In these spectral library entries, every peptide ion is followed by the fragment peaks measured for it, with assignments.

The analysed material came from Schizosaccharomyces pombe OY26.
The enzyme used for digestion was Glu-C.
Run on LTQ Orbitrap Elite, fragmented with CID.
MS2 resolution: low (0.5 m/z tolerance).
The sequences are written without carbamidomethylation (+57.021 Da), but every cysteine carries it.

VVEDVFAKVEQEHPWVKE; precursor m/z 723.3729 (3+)
276.13 (0.023) y_2
284.19 (0.020)
344.25 (0.018)
398.47 (0.019)
443.25 (0.034) b_4
511.47 (0.022)
576.02 (0.033)
592.07 (0.019)
614.45 (0.017)
641.17 (0.043)
643.32 (0.019)
651.95 (0.079)
657.45 (0.086) y_16^3
658.44 (0.124) y_5
659.46 (0.043) y_5+i
676.43 (0.022)
677.61 (0.027)
680.62 (0.028)
685.34 (0.023)
687.16 (0.022)
688.19 (0.016)
690.65 (0.118) y_17^3
740.59 (0.057) y_12^2
741.61 (0.053)
742.78 (0.020)
756.21 (0.032)
761.40 (0.018)
777.38 (0.026) y_6-18
784.40 (0.018)
790.03 (0.031)
796.60 (0.027)
805.33 (0.038)
813.60 (0.021)
814.56 (0.265)
839.34 (0.047)
847.73 (0.039)
848.47 (0.016)
858.40 (0.040)
863.74 (0.138) y_14^2
867.61 (0.036)
883.92 (0.026)
888.72 (0.024)
898.00 (0.045)
903.84 (0.029)
912.42 (0.125) y_15-17^2 or y_15-18^2
921.04 (0.152) y_15^2
921.82 (0.155)
933.08 (0.018)
947.49 (0.174)
962.38 (0.036)
969.55 (0.022) b_9-18
977.09 (0.171)
985.15 (0.022)
986.01 (1.000)
1011.39 (0.077)
1012.64 (0.037)
1035.37 (0.117) y_17^2 or y_8-17
1052.69 (0.020)
1181.55 (0.019) y_9
1182.66 (0.019)
1280.83 (0.022)
1312.63 (0.032)
1313.75 (0.030)
1351.80 (0.023)
Confidence: high, 99%

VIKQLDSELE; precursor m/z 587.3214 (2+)
185.08 (0.183) a_2
213.06 (0.149) b_2
261.07 (0.966) y_2
299.06 (0.564)
314.03 (0.155)
327.00 (1.000)
370.22 (0.136)
422.25 (0.129)
434.54 (0.157)
440.21 (0.450)
445.06 (0.211)
455.97 (0.111)
457.21 (0.238)
469.31 (0.155) b_4
477.19 (0.171) y_4
499.77 (0.204)
504.77 (0.185)
511.41 (0.130)
513.82 (0.417) b_9^2
515.29 (0.107)
521.09 (0.209)
527.31 (0.119)
533.26 (0.108)
538.04 (0.180)
541.33 (0.114)
543.66 (0.153)
545.51 (0.156)
546.26 (0.138)
547.36 (0.173)
551.01 (0.173)
556.20 (0.146)
560.76 (0.119)
602.51 (0.111)
632.21 (0.123)
634.30 (0.113)
654.03 (0.115)
657.23 (0.124)
675.24 (0.113)
679.79 (0.107)
681.21 (0.139)
684.19 (0.127)
694.73 (0.107)
697.43 (0.548) b_6
698.44 (0.180) b_6+i
701.28 (0.169)
705.50 (0.164)
724.92 (0.378)
733.46 (0.293)
736.41 (0.303)
748.47 (0.117)
750.38 (0.120)
758.21 (0.157)
784.35 (0.153) b_7
785.46 (0.139)
786.31 (0.140)
790.05 (0.131)
814.46 (0.227)
833.33 (0.158) y_7
913.46 (0.741) b_8
914.48 (0.192) b_8+i
961.50 (0.768) y_8
962.43 (0.183) y_8+i
1026.49 (0.519) b_9
1027.61 (0.186) b_9+i
Confidence: high, 99%

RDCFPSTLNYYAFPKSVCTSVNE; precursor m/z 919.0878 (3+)
561.01 (0.037)
622.60 (0.044)
628.16 (0.110) b_10^2
658.43 (0.490) b_5-18
659.29 (0.053)
700.71 (0.056)
709.51 (0.067)
714.89 (0.120)
727.23 (0.065)
736.55 (0.172) b_18^3 or b_12-17^2
745.35 (0.146)
750.57 (0.161)
787.59 (0.053)
793.29 (0.055)
795.54 (0.049)
799.01 (0.056)
800.65 (0.054)
802.54 (0.039)
805.01 (0.049)
807.55 (0.039)
809.67 (0.059)
810.70 (0.042)
813.61 (0.064)
818.44 (0.135) b_13^2
819.06 (0.132)
826.50 (0.054)
847.74 (0.050)
856.59 (0.062)
859.56 (0.049)
868.90 (0.056)
883.20 (0.058)
933.60 (0.048)
949.61 (0.089)
974.72 (0.140) b_16^2
977.64 (0.050) b_8
998.30 (0.056)
1015.36 (0.119) b_17-18^2 or b_17-17^2
1023.70 (0.054)
1024.70 (0.389)
1032.60 (0.063)
1084.25 (0.144)
1091.56 (0.042) b_9
1098.16 (0.109)
1103.82 (0.092) b_18^2
1104.67 (0.129)
1106.68 (0.119)
1120.58 (0.126) y_10
1121.64 (0.063) y_10+i
1154.69 (0.132) b_19^2
1155.66 (0.122)
1162.74 (0.044) y_20^2
1189.46 (0.240) b_20-18^2 or b_20-17^2
1198.42 (0.178) b_20^2
1238.90 (0.079)
1247.69 (0.343) b_21^2
1248.32 (1.000)
1258.58 (0.044)
1267.80 (0.039) y_11
1298.84 (0.043)
1482.97 (0.083)
1488.88 (0.058)
1489.78 (0.037)
1635.86 (0.103) b_13
1636.83 (0.081) b_13+i
Confidence: high, 99%

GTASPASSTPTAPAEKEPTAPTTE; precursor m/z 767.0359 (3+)
249.05 (0.039) y_2
411.17 (0.038)
429.15 (0.033)
447.23 (0.244) y_4
448.18 (0.063) y_4+i
518.33 (0.040) y_5
618.07 (0.026)
636.12 (0.452) y_12^2
650.21 (0.082)
671.48 (0.065) y_13^2
695.28 (0.026)
696.61 (0.034)
706.45 (0.054)
712.26 (0.079)
716.47 (0.119) y_7
717.45 (0.058) y_7+i
719.20 (0.030)
724.45 (0.074)
725.40 (0.047)
770.36 (0.030) y_15^2
771.05 (0.029)
784.18 (0.040)
792.61 (0.134) b_17^2
812.79 (0.033)
821.50 (0.067)
824.41 (0.065)
825.46 (0.032)
845.38 (0.101) y_8
846.41 (0.086)
847.54 (0.043)
864.75 (0.062)
883.20 (0.041)
891.74 (0.118) b_19^2
895.64 (0.024)
900.25 (0.051)
909.42 (0.153)
918.29 (0.381) b_20-18^2
919.08 (0.036)
926.66 (0.036)
927.34 (1.000) b_20^2
928.10 (0.182)
961.32 (0.027)
965.70 (0.029)
973.70 (0.103)
974.47 (0.124)
975.24 (0.037)
976.26 (0.027)
983.32 (0.137)
992.65 (0.292)
1011.47 (0.065) b_12-18
1012.51 (0.043) b_12-18+i
1016.86 (0.025)
1017.82 (0.055)
1026.46 (0.173) y_21-18^2 or b_22^2
1029.47 (0.164) b_12
1030.55 (0.136) b_12+i
1031.41 (0.025)
1036.19 (0.066)
1068.15 (0.037)
1076.92 (0.178) b_23^2
1093.58 (0.034)
1102.57 (0.024) y_10
1271.78 (0.036)
1327.65 (0.025)
Confidence: high, 99%

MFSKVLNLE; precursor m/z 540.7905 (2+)
200.01 (0.068)
206.01 (0.072)
228.01 (0.090)
247.02 (0.066)
251.03 (0.347) a_2
252.03 (0.048)
261.05 (0.146) y_2 or b_2-18
279.02 (0.203) b_2
348.14 (0.045) b_3-18
358.17 (0.044)
375.16 (0.111) y_3
402.06 (0.050)
435.55 (0.042)
444.87 (0.112)
453.52 (0.114)
458.52 (0.175)
460.28 (0.096)
465.32 (0.044)
466.20 (0.056)
467.41 (0.111) b_8^2
488.19 (0.067) y_4
494.21 (0.043) b_4
504.26 (0.078)
505.15 (0.083)
508.84 (0.084)
512.26 (0.041)
575.33 (0.044) b_5-18
576.62 (0.085)
580.32 (0.043)
593.39 (0.173)
594.20 (0.076)
598.32 (0.260)
627.71 (0.149)
630.86 (0.087)
632.23 (0.265)
634.07 (0.067)
634.68 (0.549)
638.69 (0.170)
639.31 (0.480)
654.73 (0.069)
655.39 (0.070)
664.42 (0.048)
671.11 (0.042)
706.30 (0.362) b_6
707.41 (0.136) b_6+i
715.63 (0.082)
721.52 (0.051)
784.38 (0.067) y_7-18
785.42 (0.085) y_7-17
797.40 (0.056)
802.42 (1.000) y_7
803.44 (0.361) y_7+i
820.40 (0.243) b_7
821.39 (0.077) b_7+i
834.39 (0.128)
835.35 (0.050)
851.46 (0.072)
915.45 (0.071) b_8-18
916.47 (0.058)
931.49 (0.046) y_8-18
933.44 (0.234) b_8
934.46 (0.077) b_8+i
949.45 (0.224) y_8
950.46 (0.098) y_8+i
Confidence: high, 99%